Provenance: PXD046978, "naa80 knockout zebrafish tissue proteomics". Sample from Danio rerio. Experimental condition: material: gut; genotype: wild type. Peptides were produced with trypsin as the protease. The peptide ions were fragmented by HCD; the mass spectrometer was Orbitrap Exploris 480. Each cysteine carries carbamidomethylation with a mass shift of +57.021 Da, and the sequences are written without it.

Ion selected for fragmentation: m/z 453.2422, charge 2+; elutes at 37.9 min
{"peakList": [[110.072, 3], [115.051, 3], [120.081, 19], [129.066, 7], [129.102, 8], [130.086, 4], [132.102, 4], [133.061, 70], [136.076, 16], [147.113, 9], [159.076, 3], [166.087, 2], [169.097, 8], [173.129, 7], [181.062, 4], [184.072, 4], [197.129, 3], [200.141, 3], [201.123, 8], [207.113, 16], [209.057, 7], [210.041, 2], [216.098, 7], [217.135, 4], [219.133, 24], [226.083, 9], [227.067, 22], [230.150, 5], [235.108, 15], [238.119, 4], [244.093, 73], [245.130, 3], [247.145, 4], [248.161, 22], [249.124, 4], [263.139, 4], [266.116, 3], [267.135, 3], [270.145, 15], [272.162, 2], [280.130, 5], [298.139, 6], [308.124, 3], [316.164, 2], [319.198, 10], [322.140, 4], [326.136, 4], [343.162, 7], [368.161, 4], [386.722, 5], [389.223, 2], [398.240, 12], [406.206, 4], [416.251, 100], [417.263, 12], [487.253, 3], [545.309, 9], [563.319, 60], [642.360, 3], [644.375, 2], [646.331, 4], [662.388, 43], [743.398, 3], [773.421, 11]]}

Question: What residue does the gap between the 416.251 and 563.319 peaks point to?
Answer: The spacing comes out at 147.068. That corresponds to phenylalanine (F), residue mass 147.068.

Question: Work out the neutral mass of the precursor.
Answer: In daltons, 904.470, from (m/z − 1.00728) × 2.

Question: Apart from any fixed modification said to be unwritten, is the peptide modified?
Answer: Nope.

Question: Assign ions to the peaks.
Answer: 147.113 (y1); 248.161 (y2); 319.198 (y3); 416.251 (y4); 563.319 (y5); 662.388 (y6); 244.093 (b2); 343.162 (b3); 129.102 (y1-H2O); 130.086 (y1-NH3); 230.150 (y2-H2O); 398.240 (y4-H2O); 545.309 (y5-H2O); 644.375 (y6-H2O); 773.421 (y7-NH3); 386.722 (y7-H2O++); 226.083 (b2-H2O); 227.067 (b2-NH3); 326.136 (b3-NH3); 216.098 (a2); 169.097 (internal PA); 217.135 (internal FP-CO); 245.130 (internal FP); 247.145 (internal VF); 270.145 (internal PAT); 316.164 (internal FPA); 120.081 (F immonium)

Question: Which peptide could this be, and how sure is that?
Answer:
* DQVFPATK (near certain)

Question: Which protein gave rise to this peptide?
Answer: Vitellogenin 2 (vtg2, Q1MTC4), residues 87 to 94.

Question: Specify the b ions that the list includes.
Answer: b2 and b3.

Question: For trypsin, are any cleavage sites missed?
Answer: No missed cleavages.